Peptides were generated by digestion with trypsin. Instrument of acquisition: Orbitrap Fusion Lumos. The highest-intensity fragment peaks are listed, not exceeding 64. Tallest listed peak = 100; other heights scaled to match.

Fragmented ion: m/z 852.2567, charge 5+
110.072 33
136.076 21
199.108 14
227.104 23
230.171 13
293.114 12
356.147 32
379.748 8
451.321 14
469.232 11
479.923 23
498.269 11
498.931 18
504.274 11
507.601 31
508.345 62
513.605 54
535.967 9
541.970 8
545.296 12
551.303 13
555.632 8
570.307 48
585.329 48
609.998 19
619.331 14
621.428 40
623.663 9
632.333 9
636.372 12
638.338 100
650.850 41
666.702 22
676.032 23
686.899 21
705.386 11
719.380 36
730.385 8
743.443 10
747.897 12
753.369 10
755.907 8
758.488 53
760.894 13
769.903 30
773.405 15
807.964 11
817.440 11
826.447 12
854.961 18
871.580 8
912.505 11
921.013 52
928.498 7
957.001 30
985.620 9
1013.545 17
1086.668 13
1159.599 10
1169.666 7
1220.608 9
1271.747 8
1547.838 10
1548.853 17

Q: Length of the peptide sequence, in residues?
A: A total of 30 residues.

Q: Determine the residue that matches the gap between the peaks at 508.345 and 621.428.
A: The two peaks differ by 113.083; this matches leucine or isoleucine (L/I), residue mass 113.084.

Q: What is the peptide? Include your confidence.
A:
1) (tmtpro)-K(tmtpro)MGEDMHTIGFGIYEVPEELTGQTNIHLGK(tmtpro)	99%

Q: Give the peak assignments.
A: 110.072 = H immonium; 136.076 = Y immonium; 199.108 = internal-PE-CO; 227.104 = internal-PE; 293.114 = internal-YE; 356.147 = internal-PEE; 379.748 = y_4++; 451.321 = y_1; 469.232 = internal-PEEL; 479.923 = b_7+++; 508.345 = y_2; 513.605 = b_8+++; 551.303 = b_9+++; 570.307 = b_10+++; 585.329 = b_5++; 619.331 = b_11+++; 621.428 = y_3; 636.372 = y_9++; 638.338 = b_12+++; 650.850 = b_6++; 676.032 = b_13+++; 686.899 = y_10++; 719.380 = b_7++; 730.385 = b_14+++; 743.443 = y_11++; 758.488 = y_4; 760.894 = b_8-H2O++; 769.903 = b_8++; 773.405 = b_15+++; 807.964 = y_12++; 817.440 = b_9-H2O++; 826.447 = b_9++; 854.961 = b_10++; 871.580 = y_5; 912.505 = y_14-NH3++; 921.013 = y_14++; 928.498 = b_11++; 957.001 = b_12++; 985.620 = y_6; 1013.545 = b_13++; 1086.668 = y_7; 1159.599 = b_15++; 1271.747 = y_9

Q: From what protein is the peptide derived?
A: Calpain-2 catalytic subunit (Capn2, O08529), residues 421 to 450 (not unique: other genes encoding it, 1).

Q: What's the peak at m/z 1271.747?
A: The ion at m/z 1271.747 is y_9, corresponding to the last 9 residues (GQTNIHLGK), charge 1+.

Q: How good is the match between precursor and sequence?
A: The calculated m/z equals 852.2559; accordingly, the error equals +0.9 ppm.

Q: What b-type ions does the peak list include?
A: b5, b6, b7, b8, b9, b10, b11, b12, b13, b14 and b15.